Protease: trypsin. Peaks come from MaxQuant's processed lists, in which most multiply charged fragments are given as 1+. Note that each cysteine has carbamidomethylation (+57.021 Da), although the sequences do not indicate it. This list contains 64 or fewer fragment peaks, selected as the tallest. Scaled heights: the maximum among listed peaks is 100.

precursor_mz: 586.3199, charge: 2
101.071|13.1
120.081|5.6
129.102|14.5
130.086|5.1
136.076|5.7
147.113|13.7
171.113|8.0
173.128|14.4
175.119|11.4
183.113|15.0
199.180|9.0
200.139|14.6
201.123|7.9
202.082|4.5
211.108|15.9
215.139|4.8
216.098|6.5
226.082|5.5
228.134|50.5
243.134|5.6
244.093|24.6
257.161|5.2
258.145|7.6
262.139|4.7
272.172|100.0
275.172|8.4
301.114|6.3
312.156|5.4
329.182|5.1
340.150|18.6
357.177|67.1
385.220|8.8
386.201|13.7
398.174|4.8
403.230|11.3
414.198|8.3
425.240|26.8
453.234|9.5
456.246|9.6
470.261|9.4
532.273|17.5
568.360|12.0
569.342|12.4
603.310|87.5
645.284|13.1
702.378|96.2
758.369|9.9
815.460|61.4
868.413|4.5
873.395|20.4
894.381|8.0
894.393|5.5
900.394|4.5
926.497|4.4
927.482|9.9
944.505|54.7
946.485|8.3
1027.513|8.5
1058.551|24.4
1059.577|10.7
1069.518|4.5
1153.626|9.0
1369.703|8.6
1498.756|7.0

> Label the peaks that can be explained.
147.11 y(1) +K
275.17 y(2) +Q
403.23 y(3) +Q
532.27 y(4) +E
603.31 y(5) +A
702.38 y(6) +V
815.46 y(7) +L
944.51 y(8) +E
1058.55 y(9) +N
228.13 b(2) +IN
357.18 b(3) +E
470.26 b(4) +L
129.10 y(1)-H2O
130.09 y(1)-NH3
257.16 y(2)-H2O
258.15 y(2)-NH3
385.22 y(3)-H2O
386.20 y(3)-NH3
926.50 y(8)-H2O
927.48 y(8)-NH3
211.11 b(2)-NH3
340.15 b(3)-NH3
453.23 b(4)-NH3
200.14 a(2)
329.18 a(3)
171.11 internal VA
215.14 internal EL-CO
216.10 internal NE-CO
226.08 internal NE-H2O
243.13 internal EL
244.09 internal NE
456.25 internal NELV
101.07 immonium Q

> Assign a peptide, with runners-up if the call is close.
1) INELVAEQQK: 99%

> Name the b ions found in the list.
b2, b3 and b4.